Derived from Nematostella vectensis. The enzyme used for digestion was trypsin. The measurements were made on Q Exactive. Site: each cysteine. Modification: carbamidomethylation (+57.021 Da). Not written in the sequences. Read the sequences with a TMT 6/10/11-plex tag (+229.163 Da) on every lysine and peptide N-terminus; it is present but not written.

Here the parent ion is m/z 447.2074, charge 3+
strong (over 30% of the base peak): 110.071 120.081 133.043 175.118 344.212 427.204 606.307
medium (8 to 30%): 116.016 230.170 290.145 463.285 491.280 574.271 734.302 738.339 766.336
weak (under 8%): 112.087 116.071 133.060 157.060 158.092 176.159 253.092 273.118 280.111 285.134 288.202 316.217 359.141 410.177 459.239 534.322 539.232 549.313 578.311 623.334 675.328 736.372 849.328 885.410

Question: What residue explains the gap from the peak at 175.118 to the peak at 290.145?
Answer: Subtraction gives 115.027, which matches the residue mass of aspartate (D) (115.027).

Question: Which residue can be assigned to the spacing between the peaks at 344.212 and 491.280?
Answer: With a residue mass of 147.068, phenylalanine (F) matches the gap of 147.068.

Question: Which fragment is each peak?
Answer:
y1 +R: 175.118
y2 +D: 290.145
y3 +H: 427.204
y4 +F: 574.271
y5 +C: 734.302
y6 +D: 849.328
b1 +N: 344.212
b2 +F: 491.280
b3 +D: 606.307
b4 +C: 766.336
y1-NH3: 158.092
y2-NH3: 273.118
y3-NH3: 410.177
y5-NH3++: 359.141
a1: 316.217
a2: 463.285
a3: 578.311
a4: 738.339
int. HD: 253.092
int. FH: 285.134
imm(H): 110.071
imm(R-NH3): 112.087
imm(F): 120.081
imm(C(cam)): 133.043
tag ion: 230.170

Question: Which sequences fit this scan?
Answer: NFDCFHDR
Estimated confidence: 0.99

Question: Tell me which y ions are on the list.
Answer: y1, y2, y3, y4, y5 and y6.